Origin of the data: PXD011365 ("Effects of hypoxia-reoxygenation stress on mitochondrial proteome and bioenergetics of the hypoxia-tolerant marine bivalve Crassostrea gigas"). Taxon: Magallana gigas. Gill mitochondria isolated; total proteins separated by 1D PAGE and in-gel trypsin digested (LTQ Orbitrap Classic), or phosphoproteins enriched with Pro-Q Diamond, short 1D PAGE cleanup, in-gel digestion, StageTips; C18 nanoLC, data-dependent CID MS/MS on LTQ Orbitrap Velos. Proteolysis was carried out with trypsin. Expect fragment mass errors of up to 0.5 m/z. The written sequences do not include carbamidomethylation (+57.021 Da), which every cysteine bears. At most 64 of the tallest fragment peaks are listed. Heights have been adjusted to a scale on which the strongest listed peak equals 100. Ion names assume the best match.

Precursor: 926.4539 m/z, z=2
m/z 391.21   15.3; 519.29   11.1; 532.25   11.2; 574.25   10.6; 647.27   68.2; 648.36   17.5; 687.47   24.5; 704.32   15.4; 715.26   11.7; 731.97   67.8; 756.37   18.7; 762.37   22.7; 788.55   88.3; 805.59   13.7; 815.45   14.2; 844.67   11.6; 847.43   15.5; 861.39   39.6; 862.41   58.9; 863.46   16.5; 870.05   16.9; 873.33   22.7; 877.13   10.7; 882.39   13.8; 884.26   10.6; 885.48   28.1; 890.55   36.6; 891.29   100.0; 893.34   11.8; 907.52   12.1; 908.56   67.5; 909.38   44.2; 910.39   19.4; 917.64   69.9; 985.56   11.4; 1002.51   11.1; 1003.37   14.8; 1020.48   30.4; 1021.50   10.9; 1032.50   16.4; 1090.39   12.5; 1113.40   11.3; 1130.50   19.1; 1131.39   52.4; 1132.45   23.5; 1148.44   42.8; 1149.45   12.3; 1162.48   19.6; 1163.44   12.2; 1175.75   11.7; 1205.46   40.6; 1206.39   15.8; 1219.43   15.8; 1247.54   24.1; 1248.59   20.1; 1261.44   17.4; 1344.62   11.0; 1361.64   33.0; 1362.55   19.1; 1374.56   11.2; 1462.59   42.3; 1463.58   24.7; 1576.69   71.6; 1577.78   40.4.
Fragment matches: y3 = 391.21, y4 = 519.29, y5 = 647.27, y6 = 762.37, y7 = 891.29, y8 = 1020.48, y9 = 1148.44, y10 = 1247.54, y11 = 1361.64, y12 = 1462.59, y12²⁺ = 731.97, y13²⁺ = 788.55, y14²⁺ = 870.05, b6 = 704.32, b9 = 1090.39, b10 = 1205.46, b13 = 1576.69, y7-H2O = 873.33, y8-NH3 = 1003.37, y9-NH3 = 1131.39, b7-NH3 = 815.45, precursor-H2O²⁺ = 917.64, y5 M+1 = 648.36, y8 M+1 = 1021.50, y9-NH3 M+1 = 1132.45, y9 M+1 = 1149.45, b10 M+1 = 1206.39, y10 M+1 = 1248.59, y11 M+1 = 1362.55, y12 M+1 = 1463.58, b13 M+1 = 1577.78
Best match: LYITNVQEEDKQDEK
Est. probability: 99%
Runners-up: none found
Mods: none | Calculated mass: 1850.8898 Da | Matched intensity: 62% | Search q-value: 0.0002 | Source protein: Neuroglian (A0A8W8M0R5) | Location: 278-292 | Protein's organism: Magallana gigas | Measured neutral mass: 1850.893 Da | Residues the ladder does not order: E14-K15